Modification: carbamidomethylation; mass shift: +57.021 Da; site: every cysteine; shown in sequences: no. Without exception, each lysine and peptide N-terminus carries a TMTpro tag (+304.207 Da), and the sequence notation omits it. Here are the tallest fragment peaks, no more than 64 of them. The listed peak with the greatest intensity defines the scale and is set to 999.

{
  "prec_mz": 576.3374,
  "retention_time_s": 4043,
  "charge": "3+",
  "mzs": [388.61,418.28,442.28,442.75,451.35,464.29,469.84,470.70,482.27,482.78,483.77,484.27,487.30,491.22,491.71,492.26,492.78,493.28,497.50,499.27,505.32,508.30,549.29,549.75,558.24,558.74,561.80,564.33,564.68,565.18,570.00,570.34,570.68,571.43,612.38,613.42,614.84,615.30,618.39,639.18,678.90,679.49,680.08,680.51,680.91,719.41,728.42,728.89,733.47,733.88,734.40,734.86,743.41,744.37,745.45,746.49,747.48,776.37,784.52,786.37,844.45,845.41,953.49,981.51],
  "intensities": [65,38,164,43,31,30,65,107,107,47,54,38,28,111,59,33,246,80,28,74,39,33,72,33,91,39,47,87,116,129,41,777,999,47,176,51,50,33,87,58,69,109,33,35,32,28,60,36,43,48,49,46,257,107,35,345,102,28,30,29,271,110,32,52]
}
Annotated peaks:
499.27,y4
612.38,y5
743.41,y6
844.45,y7
981.51,y8
491.22,y8²⁺
418.28,b1
505.32,b2
618.39,b3
746.49,b4
442.28,b5²⁺
492.78,b6²⁺
558.24,b7²⁺
614.84,b8²⁺
678.90,b9²⁺
487.30,b2-H2O
482.27,y4-NH3 or y8-H2O²⁺
570.68,precursor-H2O³⁺
613.42,y5 M+1
744.37,y6 M+1
747.48,b4 M+1
845.41,y7 M+1
Putative peptide: ISLQHTMIQVPR
How sure: 0.99
Mods: only the fixed ones
Precursor error: +1.1 ppm
Protein's organism: Macaca mulatta
Observed mass: 1725.990 Da
Order taken from the database: V10-R12

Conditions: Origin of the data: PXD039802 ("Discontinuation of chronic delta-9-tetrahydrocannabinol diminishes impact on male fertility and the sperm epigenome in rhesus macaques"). This sample is of Macaca mulatta origin. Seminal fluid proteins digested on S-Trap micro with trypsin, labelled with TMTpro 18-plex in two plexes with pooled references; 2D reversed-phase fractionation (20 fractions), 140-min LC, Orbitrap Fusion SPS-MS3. The sample: run type: fraction series; material: seminal fluid; mixed conditions: pre-THC, moderate THC, heavy THC and post-discontinuation samples plus pooled reference. The proteins were cleaved with trypsin. The peptides were measured on Orbitrap Fusion. Fragment m/z values are accurate only to about 0.5.